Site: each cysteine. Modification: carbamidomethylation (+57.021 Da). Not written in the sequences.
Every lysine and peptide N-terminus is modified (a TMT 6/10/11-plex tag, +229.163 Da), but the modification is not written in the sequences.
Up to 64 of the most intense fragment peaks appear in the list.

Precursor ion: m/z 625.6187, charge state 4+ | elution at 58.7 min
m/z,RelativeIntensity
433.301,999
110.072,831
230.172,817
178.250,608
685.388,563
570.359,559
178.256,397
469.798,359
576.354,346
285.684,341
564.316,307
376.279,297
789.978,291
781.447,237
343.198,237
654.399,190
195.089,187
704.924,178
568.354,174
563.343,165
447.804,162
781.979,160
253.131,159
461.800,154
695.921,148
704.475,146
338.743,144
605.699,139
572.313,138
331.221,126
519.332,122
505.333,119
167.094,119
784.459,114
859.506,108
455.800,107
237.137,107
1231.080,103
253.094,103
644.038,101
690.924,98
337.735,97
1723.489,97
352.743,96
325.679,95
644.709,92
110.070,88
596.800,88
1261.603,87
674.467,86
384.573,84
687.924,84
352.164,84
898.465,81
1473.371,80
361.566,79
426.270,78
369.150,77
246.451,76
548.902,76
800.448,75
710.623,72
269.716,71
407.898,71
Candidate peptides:
1. TKP(ox)HVNVGTIGHVDHGK (0.35)
2. TKPH(ox)VNVGTIGHVDHGK (0.35)
3. something else (0.30)
Too few site-determining ions to place the modification firmly.
Precursor neutral mass: 2498.446 Da
Explained peaks (first sequence): y1+ at 376.28; y2+ at 433.30; y3+ at 570.36; y3++ at 285.68; y4+ at 685.39; y4++ at 343.20; y5+ at 784.46; y13++ at 781.45; b1+ at 331.22; b4++ at 469.80; b5++ at 519.33; b6++ at 576.35; b6+++ at 384.57; b8++ at 654.40; b9++ at 704.92; b11++ at 789.98; b13+++ at 605.70; b14+++ at 644.04; b9-H2O++ at 695.92; int. GH-CO at 167.09; int. GH at 195.09; int. HV at 237.14; int. DH at 253.09; int. HVD at 352.16; imm. H at 110.07; whole tag at 230.17

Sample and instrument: The sample comes from Desulfitobacterium hafniense DCB-2. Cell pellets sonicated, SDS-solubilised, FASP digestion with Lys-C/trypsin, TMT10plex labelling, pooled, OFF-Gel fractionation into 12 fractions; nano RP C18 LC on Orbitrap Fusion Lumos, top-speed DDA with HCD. The sample: strain: DCB-2; material: cells; extract: OFF-Gel peptide fraction; fraction: 11. Protease used: trypsin. The instrument was Orbitrap Fusion Lumos, and the fragmentation method was HCD.